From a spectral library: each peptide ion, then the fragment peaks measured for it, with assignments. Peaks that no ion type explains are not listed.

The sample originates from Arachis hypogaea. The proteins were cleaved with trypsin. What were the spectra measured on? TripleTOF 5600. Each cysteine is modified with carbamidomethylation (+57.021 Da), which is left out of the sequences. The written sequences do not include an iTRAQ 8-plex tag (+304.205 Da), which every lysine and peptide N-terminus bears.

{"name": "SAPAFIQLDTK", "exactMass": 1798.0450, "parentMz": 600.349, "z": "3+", "peakList": [[169.097,4,"AP internal"],[229.118,3,"LD internal"],[305.211,8,"tag ion"],[392.244,26,"b1"],[435.280,12,"a2"],[445.263,16,"b2-H2O"],[451.318,25,"y1"],[463.278,58,"b2"],[552.361,30,"y2"],[560.339,4,"b3"],[603.373,10,"a4"],[613.359,3,"b4-H2O"],[631.373,2,"b4"],[649.370,3,"y3-H2O"],[667.386,36,"y3"],[750.439,30,"a5"],[778.437,100,"b5"],[780.464,23,"y4"],[890.513,2,"y5-H2O"],[891.506,18,"y5-NH3"],[891.531,12,"b6"],[908.527,6,"y5"],[1019.578,8,"b7"]]}
Assignment confidence: 0.99

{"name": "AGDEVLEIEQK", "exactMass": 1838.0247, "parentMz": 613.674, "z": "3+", "peakList": [[376.245,42,"b1"],[433.266,17,"b2"],[451.310,88,"y1"],[548.307,50,"b3"],[562.351,22,"y2-NH3"],[579.369,30,"y2"],[649.337,28,"a4"],[677.346,86,"b4"],[690.412,13,"y3-H2O"],[708.426,23,"y3"],[748.407,32,"a5"],[776.401,100,"b5"],[889.487,13,"b6"],[1018.528,33,"b7"]]}
Assignment confidence: 0.99